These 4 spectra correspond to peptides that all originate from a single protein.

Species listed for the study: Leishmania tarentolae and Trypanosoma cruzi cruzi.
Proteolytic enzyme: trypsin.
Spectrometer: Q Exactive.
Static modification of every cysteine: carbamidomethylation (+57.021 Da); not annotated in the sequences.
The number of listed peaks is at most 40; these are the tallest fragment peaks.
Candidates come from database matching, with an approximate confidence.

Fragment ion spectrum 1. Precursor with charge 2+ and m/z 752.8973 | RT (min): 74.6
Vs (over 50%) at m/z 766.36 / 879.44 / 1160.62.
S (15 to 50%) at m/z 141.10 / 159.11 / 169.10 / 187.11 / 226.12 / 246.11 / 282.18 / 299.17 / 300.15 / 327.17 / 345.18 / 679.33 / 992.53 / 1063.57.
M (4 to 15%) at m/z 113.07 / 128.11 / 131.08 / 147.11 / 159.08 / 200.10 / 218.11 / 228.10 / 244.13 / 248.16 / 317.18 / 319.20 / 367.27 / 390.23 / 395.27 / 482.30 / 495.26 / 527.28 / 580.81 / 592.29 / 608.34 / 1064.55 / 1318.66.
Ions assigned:
1160.62  y12
766.36  y8
879.44  y9
187.11  b2
169.10  b2-H2O
282.18  internal PAL
992.53  y10
345.18  b4
226.12  b3-H2O
327.17  b4-H2O
159.11  a2
1063.57  y11
679.33  y7
246.11  internal SGT
244.13  b3
390.23  y4
159.08  internal GT
317.18  a4
131.08  internal GT-CO
248.16  y2
395.27  internal PALL
592.29  y6
228.10  internal SGT-H2O
319.20  y3
608.34  b7-H2O
147.11  y1
580.81  y12^2+
495.26  b6-H2O
482.30  internal PALLS
Ranking: {"VSGTPALLSSSDAATK": "99%"}

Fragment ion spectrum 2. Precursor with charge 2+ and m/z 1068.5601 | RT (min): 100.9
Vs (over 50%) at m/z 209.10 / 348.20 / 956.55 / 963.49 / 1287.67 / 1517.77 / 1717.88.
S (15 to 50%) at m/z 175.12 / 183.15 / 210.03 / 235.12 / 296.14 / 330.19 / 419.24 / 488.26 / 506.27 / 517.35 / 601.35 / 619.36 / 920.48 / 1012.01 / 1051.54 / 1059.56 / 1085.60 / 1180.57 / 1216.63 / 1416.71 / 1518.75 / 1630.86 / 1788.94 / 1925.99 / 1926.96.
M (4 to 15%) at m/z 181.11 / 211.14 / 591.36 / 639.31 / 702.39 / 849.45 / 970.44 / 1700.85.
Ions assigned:
956.55  y8
963.49  y17^2+
1517.77  y13
1717.88  y15
209.10  internal HA
1287.67  y11
348.20  b3
175.12  y1
419.24  b4
517.35  y4
1788.94  y16
1216.63  y10
506.27  b5
1416.71  y12
619.36  b6
1085.60  y9
1630.86  y14
1925.99  y17
1180.57  b11
235.12  internal PH
920.48  b9
330.19  b3-H2O
1059.56  precursor-H2O^2+
601.35  b6-H2O
183.15  a2
1012.01  y18^2+
296.14  internal HAS
488.26  b5-H2O
1051.54  b10
181.11  internal HA-CO
211.14  b2
591.36  a6
849.45  b8
639.31  b12^2+
1700.85  y15-NH3
702.39  b7-H2O
Ranking: {"LPHASLTEAMEPVQDTLKR": "99%"}

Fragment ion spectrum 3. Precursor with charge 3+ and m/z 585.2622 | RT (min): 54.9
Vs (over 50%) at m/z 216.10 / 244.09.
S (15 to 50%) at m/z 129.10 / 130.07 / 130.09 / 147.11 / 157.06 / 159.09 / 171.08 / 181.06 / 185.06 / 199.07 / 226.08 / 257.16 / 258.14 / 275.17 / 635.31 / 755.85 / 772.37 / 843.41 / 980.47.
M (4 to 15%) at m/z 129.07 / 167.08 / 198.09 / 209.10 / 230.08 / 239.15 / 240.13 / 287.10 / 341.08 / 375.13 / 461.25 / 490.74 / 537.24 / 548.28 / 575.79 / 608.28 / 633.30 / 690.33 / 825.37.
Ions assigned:
216.10  a2
244.09  b2
226.08  b2-H2O
129.10  y1-H2O
147.11  y1
843.41  y7
772.37  y6
635.31  y5
980.47  y8
258.14  y2-NH3
159.09  W immonium
130.09  y1-NH3
275.17  y2
257.16  y2-H2O
755.85  y13^2+
690.33  y12^2+
548.28  y4
287.10  internal NDG
375.13  b3
230.08  internal ND
461.25  y3
575.79  y10^2+
209.10  internal HA
490.74  y8^2+
633.30  y11^2+
Ranking: {"NEMNDGLHAHSSWQK": "99%"}

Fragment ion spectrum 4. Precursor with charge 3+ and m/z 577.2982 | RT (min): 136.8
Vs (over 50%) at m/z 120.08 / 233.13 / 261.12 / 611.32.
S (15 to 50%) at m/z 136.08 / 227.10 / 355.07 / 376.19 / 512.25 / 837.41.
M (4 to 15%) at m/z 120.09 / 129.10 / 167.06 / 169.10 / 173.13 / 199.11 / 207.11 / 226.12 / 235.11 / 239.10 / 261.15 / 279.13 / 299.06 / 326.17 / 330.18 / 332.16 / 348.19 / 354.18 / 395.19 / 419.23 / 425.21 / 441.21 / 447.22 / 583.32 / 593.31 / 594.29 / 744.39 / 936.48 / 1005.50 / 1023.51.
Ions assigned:
120.08  F immonium
611.32  b6
261.12  y2-H2O
512.25  b5
136.08  Y immonium
227.10  internal PE
376.19  y3
837.41  b8
169.10  internal AP
1005.50  b10-H2O
279.13  y2
354.18  internal PQQ
348.19  internal SFL
207.11  internal SF-CO
326.17  internal VPE
583.32  a6
226.12  internal PQ
593.31  b6-H2O
425.21  internal PQQA
235.11  internal SF
441.21  b4
332.16  internal APY
199.11  internal PE-CO
419.23  internal SFLA
447.22  y4
594.29  b6-NH3
1023.51  b10
936.48  b9
330.18  internal SFL-H2O
Ranking: {"SPQQAVPEVSFLAPYP": "99%"}

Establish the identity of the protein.
Uncharacterized protein (LtaPh_3522600, A0A640KTP1, Leishmania tarentolae).

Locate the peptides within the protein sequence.
VSGTPALLSSSDAATK (83-98), LPHASLTEAMEPVQDTLKR (174-192), NEMNDGLHAHSSWQK (261-275), SPQQAVPEVSFLAPYP (276-291).

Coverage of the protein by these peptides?
In residues: 66 of 291, or 23%.